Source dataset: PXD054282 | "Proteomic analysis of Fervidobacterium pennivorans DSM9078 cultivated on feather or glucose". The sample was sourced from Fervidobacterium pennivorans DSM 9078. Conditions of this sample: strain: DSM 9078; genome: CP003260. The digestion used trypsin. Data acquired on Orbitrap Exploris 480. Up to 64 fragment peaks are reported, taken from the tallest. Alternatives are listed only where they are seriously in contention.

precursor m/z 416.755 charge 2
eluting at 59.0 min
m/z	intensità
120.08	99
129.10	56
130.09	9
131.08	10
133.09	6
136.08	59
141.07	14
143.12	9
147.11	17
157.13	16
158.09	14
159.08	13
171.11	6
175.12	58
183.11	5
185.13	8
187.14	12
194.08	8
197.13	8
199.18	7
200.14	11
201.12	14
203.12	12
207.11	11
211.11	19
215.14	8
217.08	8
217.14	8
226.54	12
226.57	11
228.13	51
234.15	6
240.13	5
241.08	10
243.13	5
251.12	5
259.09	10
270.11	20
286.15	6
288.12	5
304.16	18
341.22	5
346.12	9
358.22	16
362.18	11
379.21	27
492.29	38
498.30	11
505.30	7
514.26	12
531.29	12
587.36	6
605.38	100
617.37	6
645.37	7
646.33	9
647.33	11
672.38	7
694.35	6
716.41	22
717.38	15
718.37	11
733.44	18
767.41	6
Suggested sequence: VQLIGFR
Posterior probability: 99%
Mods: none
Formula: C39H65N11O9
Protein: Actin-like ATPase involved in cell division (Ferpe_0455, H9UAQ1)
Residues: 388-394
Residues whose order the peaks leave open: G5-F6
Matched peaks:
m/z 605.38: y5
m/z 120.08: F immonium
m/z 175.12: y1
m/z 228.13: b2
m/z 492.29: y4
m/z 379.21: y3
m/z 716.41: y6-NH3
m/z 211.11: b2-NH3
m/z 733.44: y6
m/z 158.09: y1-NH3
m/z 200.14: a2
m/z 362.18: y3-NH3
m/z 143.12: internal IG-CO
m/z 171.11: internal IG
m/z 341.22: b3